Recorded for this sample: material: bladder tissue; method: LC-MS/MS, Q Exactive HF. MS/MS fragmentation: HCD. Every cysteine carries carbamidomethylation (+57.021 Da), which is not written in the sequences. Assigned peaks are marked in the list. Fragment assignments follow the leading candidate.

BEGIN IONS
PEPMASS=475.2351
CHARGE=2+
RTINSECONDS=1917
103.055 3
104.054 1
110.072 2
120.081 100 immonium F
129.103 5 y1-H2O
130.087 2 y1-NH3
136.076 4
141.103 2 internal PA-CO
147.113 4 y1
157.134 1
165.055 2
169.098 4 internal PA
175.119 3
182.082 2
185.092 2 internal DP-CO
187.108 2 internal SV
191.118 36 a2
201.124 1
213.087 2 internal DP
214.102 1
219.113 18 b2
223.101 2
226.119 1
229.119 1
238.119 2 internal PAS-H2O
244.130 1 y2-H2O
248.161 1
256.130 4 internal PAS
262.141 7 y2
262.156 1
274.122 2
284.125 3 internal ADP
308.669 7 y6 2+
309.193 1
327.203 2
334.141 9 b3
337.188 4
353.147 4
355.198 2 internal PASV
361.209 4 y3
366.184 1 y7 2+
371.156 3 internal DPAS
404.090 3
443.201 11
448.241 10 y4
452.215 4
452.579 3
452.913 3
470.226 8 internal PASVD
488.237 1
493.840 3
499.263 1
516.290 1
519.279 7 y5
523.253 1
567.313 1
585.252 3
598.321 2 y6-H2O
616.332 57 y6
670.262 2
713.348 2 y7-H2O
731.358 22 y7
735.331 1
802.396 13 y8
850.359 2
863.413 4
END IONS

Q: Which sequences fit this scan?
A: FADPASVDK
Match probability: 99%

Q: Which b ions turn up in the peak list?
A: b2 and b3.

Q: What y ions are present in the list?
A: y1, y2, y3, y4, y5, y6, y7 and y8.

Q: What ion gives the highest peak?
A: m/z: 120.081 | Ion: immonium F | Description: the immonium ion of phenylalanine